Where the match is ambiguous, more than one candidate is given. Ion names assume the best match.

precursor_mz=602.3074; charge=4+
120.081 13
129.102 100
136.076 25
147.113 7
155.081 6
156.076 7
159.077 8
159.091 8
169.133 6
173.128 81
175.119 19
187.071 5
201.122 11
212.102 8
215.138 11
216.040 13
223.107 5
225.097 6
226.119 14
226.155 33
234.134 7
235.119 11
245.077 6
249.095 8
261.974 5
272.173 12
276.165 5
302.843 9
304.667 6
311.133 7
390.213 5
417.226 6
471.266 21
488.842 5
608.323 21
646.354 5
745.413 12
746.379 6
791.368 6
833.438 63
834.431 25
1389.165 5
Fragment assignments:
- a2, 173.128
- y7, 833.438
- internal PK, 226.155
- imm Y, 136.076
- y5, 608.323
- y4, 471.266
- y1, 175.119
- internal PQ, 226.119
- y2, 272.173
- b2, 201.122
- internal TG, 159.077
- y5^2, 304.667
- y7^2, 417.226
- internal ED, 245.077
- internal GE, 187.071
Suggested sequence: SLPKPKYTGEDEEVPQHAQPR
Reliability: 0.90
Not ruled out: none found
Molecular formula: C105H164N30O35
Error: +1.2 ppm
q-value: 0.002
Precursor neutral mass: 2405.200 Da
Order not fixed by the main ion series: S1-L2, P3-V14, P15-Q16, A18-Q19

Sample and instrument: Sample details: material: conidial surface peptides (trypsin shaving); medium: potato dextrose agar. For digestion, trypsin was used. Instrument | Q Exactive HF.